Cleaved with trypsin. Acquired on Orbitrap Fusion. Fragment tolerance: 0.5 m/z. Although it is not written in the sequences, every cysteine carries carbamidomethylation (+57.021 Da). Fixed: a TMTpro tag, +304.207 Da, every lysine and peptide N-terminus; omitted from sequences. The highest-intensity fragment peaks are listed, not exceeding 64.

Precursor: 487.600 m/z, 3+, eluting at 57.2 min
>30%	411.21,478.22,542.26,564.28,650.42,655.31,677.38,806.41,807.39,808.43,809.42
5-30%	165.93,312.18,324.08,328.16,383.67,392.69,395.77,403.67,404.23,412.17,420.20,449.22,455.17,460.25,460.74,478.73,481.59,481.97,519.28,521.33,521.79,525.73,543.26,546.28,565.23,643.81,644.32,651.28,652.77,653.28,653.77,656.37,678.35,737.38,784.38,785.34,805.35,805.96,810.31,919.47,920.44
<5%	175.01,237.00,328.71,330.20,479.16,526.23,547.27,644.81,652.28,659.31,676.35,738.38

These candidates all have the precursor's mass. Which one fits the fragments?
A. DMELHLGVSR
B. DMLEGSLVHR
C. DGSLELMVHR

C. Matches (b and y ions) = 5 for A, 6 for B and 16 for C.

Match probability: 99%
Fragment matches:
y1+ 175.01
y2+ 312.18
y3+ 411.21
y4+ 542.26
y5+ 655.31
y5++ 328.16
y6+ 784.38
y6++ 392.69
y9++ 521.33
b1+ 420.20
b3+ 564.28
b4+ 677.38
b5+ 806.41
b5++ 403.67
b6+ 919.47
b6++ 460.25
b7++ 525.73
b9++ 643.81
y6-H2O++ 383.67
b3-H2O+ 546.28
b4-H2O+ 659.31
parent-H2O+++ 481.59
y3+ iso1 412.17
y4+ iso1 543.26
b3-H2O+ iso1 547.27
b3+ iso1 565.23
y5+ iso1 656.37
b4+ iso1 678.35
y6+ iso1 785.34
b5+ iso1 807.39
b6+ iso1 920.44